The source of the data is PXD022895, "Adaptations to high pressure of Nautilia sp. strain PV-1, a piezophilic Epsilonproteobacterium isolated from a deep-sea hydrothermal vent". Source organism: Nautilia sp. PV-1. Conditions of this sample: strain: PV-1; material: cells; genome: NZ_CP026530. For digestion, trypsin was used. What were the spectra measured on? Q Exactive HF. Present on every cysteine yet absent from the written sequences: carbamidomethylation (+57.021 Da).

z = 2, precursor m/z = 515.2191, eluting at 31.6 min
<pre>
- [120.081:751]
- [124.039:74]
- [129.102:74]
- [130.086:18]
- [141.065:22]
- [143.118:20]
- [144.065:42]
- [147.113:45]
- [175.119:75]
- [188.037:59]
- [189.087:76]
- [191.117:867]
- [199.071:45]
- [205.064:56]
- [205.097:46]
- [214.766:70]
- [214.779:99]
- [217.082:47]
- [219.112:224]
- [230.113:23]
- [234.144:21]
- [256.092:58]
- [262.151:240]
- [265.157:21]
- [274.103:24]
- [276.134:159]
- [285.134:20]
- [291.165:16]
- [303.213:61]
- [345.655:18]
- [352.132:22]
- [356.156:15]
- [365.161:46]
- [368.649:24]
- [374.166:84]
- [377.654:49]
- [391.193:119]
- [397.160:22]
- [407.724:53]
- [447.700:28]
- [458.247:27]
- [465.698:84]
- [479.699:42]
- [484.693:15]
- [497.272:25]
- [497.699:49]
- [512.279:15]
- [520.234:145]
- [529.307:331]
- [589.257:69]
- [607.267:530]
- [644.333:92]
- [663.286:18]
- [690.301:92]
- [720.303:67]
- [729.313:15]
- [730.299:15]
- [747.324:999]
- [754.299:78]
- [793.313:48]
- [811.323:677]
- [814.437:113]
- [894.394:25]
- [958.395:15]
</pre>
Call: AFGM[Oxidation]SEESR
Match confidence: firm, 99%
Could also be: none
Mods: oxidation on M4; Chemical formula: C41H64N12O17S; Calculated mass: 1028.4233 Da; Mass error: +0.3 ppm; Protein: Cytochrome c-type protein (napC, B9L8L7); Precursor neutral mass: 1028.424 Da
Marked peaks: 175.119 y1; 262.151 y2; 391.193 y3; 520.234 y4; 607.267 y5; 754.299 y6; 377.654 y6^2+; 811.323 y7; 958.395 y8; 479.699 y8^2+; 219.112 b2; 276.134 b3; 374.166 y3-NH3; 589.257 y5-H2O; 690.301 y6-CH4SO; 345.655 y6-CH4SO^2+; 368.649 y6-H2O^2+; 747.324 y7-CH4SO; 793.313 y7-H2O; 397.160 y7-H2O^2+; 894.394 y8-CH4SO; 447.700 y8-CH4SO^2+; 191.117 a2; 189.087 internal SE-CO; 199.071 internal SE-H2O; 205.064 internal GM[Oxidation]; 205.097 internal FG; 217.082 internal SE; 352.132 internal FGM[Oxidation]; 120.081 imm. F